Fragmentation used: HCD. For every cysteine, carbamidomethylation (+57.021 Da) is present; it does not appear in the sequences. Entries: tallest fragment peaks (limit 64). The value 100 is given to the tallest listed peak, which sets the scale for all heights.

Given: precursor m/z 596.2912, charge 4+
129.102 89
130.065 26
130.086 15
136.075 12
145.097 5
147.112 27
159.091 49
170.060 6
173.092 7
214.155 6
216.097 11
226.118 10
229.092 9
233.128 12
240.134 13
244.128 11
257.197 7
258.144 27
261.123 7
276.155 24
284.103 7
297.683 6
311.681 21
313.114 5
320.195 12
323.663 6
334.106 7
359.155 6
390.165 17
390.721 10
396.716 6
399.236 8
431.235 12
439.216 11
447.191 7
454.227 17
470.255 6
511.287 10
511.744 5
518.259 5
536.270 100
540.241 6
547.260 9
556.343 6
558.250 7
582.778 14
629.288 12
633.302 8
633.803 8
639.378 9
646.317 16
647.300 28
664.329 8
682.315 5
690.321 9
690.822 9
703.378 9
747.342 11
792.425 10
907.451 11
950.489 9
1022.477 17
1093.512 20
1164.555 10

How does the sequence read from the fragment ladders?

The precursor m/z of 596.2912 at charge 4+ translates to a neutral mass of 2381.136 Da.

The y-ion series, read from the C-terminus, with a start of 19.018 (water plus a proton):
y1 147.112: +128.094 = K
y2 276.155: +129.043 = E
y3 439.216: +163.061 = Y
y4 536.270: +97.054 = P
y5 664.329: +128.059 = Q
y6 792.425: +128.096 = K
y7 907.451: +115.026 = D
y8 1022.477: +115.026 = D
y9 1093.512: +71.035 = A
y10 1164.555: +71.043 = A
From: last y ion; to: whole peptide (MH+); difference: 1217.59 = a gap of unknown composition

The b-ion series, read from the N-terminus, with a start of 1.007 (one proton):
b2 257.197: +256.190 = tentatively K + K
b ion 556.343: +299.146 = a gap that fits L/I + W (order open)
b ion 703.378: +147.035 = M(+15.99)

Between the cleavages of b 703.378 and y 1164.555, by the precursor mass: 515.22 = a gap of unknown composition

Partial sequence: {256.190}{299.146}M(ox){515.22}AADDKQPYEK.

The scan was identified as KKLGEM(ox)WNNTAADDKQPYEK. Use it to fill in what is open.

The gap of 256.190 is KK, calculated 256.190.
The gap of 299.146 is LGE, calculated 299.148.
The gap of 515.22 is WNNT, calculated 515.213.
Total: 2381.132 Da calculated, 2381.136 Da from the precursor.

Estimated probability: 0.99
Matched peaks:
- b2 2+, 129.102
- y1-NH3, 130.086
- Imm-Y, 136.075
- int(TA-CO), 145.097
- y1, 147.112
- Imm-W, 159.091
- int(TA), 173.092
- b4 2+, 214.155
- int(NT), 216.097
- int(QP), 226.118
- int(NN), 229.092
- int(PY-CO), 233.128
- int(DK), 244.128
- b2, 257.197
- y2-H2O, 258.144
- int(PY), 261.123
- y2, 276.155
- y5-H2O 2+, 323.663
- int(GEM(ox)), 334.106
- int(DDK), 359.155
- int(PYE), 390.165
- y6 2+, 396.716
- y3, 439.216
- int(LGEM(ox)), 447.191
- y7 2+, 454.227
- y8 2+, 511.744
- y4-H2O, 518.259
- y4, 536.270
- y9 2+, 547.260
- b5, 556.343
- y10 2+, 582.778
- y11 2+, 633.302
- y11 2+ iso1, 633.803
- b6-CH4SO, 639.378
- y5-H2O, 646.317
- y5-NH3, 647.300
- y5, 664.329
- y12 2+, 690.321
- y12 2+ iso1, 690.822
- b6, 703.378
- y13 2+, 747.342
- y6, 792.425
- y7, 907.451
- y8, 1022.477
- y9, 1093.512
- y10, 1164.555